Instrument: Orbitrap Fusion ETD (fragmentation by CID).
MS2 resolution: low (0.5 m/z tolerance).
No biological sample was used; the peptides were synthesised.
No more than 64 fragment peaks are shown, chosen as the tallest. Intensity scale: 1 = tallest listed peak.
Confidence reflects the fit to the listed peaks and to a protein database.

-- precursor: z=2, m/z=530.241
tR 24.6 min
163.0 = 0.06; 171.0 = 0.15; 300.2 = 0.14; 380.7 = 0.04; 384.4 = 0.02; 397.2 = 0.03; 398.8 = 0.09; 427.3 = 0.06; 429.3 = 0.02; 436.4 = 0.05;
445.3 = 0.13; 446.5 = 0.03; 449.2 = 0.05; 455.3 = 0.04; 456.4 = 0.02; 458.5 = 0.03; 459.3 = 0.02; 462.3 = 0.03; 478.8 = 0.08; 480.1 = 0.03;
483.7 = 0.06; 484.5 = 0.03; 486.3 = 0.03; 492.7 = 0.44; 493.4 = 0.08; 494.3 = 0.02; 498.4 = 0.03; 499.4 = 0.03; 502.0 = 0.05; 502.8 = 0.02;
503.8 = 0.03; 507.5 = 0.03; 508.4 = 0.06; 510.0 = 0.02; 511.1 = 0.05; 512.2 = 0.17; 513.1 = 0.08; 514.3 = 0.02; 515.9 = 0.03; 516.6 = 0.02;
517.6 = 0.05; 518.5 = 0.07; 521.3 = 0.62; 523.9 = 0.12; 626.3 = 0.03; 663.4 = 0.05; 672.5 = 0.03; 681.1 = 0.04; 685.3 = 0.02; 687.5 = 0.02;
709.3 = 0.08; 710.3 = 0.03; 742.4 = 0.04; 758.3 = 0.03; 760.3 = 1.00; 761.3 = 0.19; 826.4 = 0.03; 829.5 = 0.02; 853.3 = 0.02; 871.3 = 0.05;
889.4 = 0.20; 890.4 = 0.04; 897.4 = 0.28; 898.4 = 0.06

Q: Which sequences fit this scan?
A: GLEPEHSFSG (high)

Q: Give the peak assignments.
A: 760.3 (y7), 521.3 (parent-H2O++), 492.7 (b9++ or y9-H2O++), 897.4 (b8), 889.4 (y8), 761.3 (y7 iso1), 171.0 (b2), 300.2 (b3), 445.3 (y8++), 163.0 (y2), 898.4 (b8 iso1), 871.3 (y8-H2O), 890.4 (y8 iso1), 742.4 (y7-H2O)

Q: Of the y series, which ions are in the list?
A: y2, y7 and y8.

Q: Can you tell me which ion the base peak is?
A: The annotation at m/z 760.3 is y7, which stands for the last 7 residues (PEHSFSG), charge 1+.